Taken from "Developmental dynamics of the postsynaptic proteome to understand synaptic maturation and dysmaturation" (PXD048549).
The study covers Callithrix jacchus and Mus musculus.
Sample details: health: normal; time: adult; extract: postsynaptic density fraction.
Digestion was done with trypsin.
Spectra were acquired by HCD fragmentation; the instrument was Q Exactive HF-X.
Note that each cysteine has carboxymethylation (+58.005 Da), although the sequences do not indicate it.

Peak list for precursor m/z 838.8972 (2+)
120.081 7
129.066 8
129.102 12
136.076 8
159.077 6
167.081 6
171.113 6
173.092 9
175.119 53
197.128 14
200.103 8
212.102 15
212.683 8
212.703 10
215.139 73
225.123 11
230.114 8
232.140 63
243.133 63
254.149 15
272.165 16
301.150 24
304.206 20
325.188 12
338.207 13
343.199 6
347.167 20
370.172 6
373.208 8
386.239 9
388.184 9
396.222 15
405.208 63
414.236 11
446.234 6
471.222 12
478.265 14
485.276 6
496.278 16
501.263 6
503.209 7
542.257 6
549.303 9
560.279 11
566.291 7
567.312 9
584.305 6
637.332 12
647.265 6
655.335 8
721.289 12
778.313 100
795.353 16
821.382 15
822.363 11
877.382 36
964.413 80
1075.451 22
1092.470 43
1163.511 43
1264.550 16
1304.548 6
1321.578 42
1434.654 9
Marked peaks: 159.077: int GT, 171.113: int LG, 173.092: int TA, 175.119: y1, 200.103: int AQ, 212.102: int GTA-H2O, 215.139: a2, 225.123: b2-H2O, 230.114: int GTA, 232.140: y2, 243.133: b2, 301.150: int TAQ, 338.207: b3-H2O, 343.199: int LGTA, 347.167: y3, 388.184: int TAQS, 446.234: y4, 496.278: b5-H2O, 560.279: y5, 567.312: b6-H2O, 721.289: y6, 778.313: y7, 877.382: y8, 964.413: y9, 1075.451: y10-NH3, 1092.470: y10, 1163.511: y11, 1264.550: y12, 1304.548: y13-NH3, 1321.578: y13, 1434.654: y14
Rank 1: EILGTAQSVGCNVDGR (0.99)
Formula: C67H113N21O27S; Calculated mass: 1675.7835 Da; Precursor mass error: -2.2 ppm; Bonds covered: 14 of 15; Neutral mass: 1675.780 Da; Order not shown by the fragments: E1-I2